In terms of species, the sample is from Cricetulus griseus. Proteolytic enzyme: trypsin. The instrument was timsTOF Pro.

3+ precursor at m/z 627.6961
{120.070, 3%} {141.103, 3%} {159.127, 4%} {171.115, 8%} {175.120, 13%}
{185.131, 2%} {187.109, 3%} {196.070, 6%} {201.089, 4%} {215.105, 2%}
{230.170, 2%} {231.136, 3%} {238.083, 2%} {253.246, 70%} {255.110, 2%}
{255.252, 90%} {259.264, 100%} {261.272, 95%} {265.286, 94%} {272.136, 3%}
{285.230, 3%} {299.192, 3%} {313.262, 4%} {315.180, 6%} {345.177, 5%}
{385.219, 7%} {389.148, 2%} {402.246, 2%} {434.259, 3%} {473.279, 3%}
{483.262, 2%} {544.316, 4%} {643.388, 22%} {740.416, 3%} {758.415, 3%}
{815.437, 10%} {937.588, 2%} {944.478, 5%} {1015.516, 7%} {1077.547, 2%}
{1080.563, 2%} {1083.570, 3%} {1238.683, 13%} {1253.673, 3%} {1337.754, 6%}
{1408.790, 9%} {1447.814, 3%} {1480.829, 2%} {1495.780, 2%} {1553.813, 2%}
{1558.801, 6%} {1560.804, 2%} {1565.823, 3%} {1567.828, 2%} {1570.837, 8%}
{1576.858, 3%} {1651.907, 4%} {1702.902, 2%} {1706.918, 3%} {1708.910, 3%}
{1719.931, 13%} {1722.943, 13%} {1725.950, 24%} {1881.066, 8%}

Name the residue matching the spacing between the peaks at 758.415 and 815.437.
The residue matching the gap of 57.022 is glycine (G), residue mass 57.021.

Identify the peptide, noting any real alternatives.
[TMTpro]-EK[TMTpro]AEGDVAALNR
Confidence in the match: confident

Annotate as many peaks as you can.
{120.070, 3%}[unassigned] {141.103, 3%}[unassigned] {159.127, 4%}[unassigned] {171.115, 8%}[unassigned] {175.120, 13%}[y1]
{185.131, 2%}[unassigned] {187.109, 3%}[unassigned] {196.070, 6%}[unassigned] {201.089, 4%}[unassigned] {215.105, 2%}[unassigned]
{230.170, 2%}[unassigned] {231.136, 3%}[unassigned] {238.083, 2%}[unassigned] {253.246, 70%}[unassigned] {255.110, 2%}[unassigned]
{255.252, 90%}[unassigned] {259.264, 100%}[unassigned] {261.272, 95%}[unassigned] {265.286, 94%}[unassigned] {272.136, 3%}[y2-NH3]
{285.230, 3%}[unassigned] {299.192, 3%}[unassigned] {313.262, 4%}[unassigned] {315.180, 6%}[unassigned] {345.177, 5%}[unassigned]
{385.219, 7%}[y3-NH3] {389.148, 2%}[unassigned] {402.246, 2%}[y3] {434.259, 3%}[b1] {473.279, 3%}[y4]
{483.262, 2%}[unassigned] {544.316, 4%}[y5] {643.388, 22%}[y6] {740.416, 3%}[b9 2+] {758.415, 3%}[y7]
{815.437, 10%}[y8] {937.588, 2%}[b3] {944.478, 5%}[y9] {1015.516, 7%}[y10] {1077.547, 2%}[unassigned]
{1080.563, 2%}[unassigned] {1083.570, 3%}[unassigned] {1238.683, 13%}[b6] {1253.673, 3%}[unassigned] {1337.754, 6%}[b7]
{1408.790, 9%}[b8] {1447.814, 3%}[y11] {1480.829, 2%}[unassigned] {1495.780, 2%}[unassigned] {1553.813, 2%}[unassigned]
{1558.801, 6%}[unassigned] {1560.804, 2%}[unassigned] {1565.823, 3%}[unassigned] {1567.828, 2%}[unassigned] {1570.837, 8%}[unassigned]
{1576.858, 3%}[unassigned] {1651.907, 4%}[unassigned] {1702.902, 2%}[unassigned] {1706.918, 3%}[unassigned] {1708.910, 3%}[unassigned]
{1719.931, 13%}[unassigned] {1722.943, 13%}[unassigned] {1725.950, 24%}[unassigned] {1881.066, 8%}[prec]

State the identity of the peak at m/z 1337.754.
m/z 1337.754 corresponds to b7, i.e. the first 7 residues (EKAEGDV), charge 1+.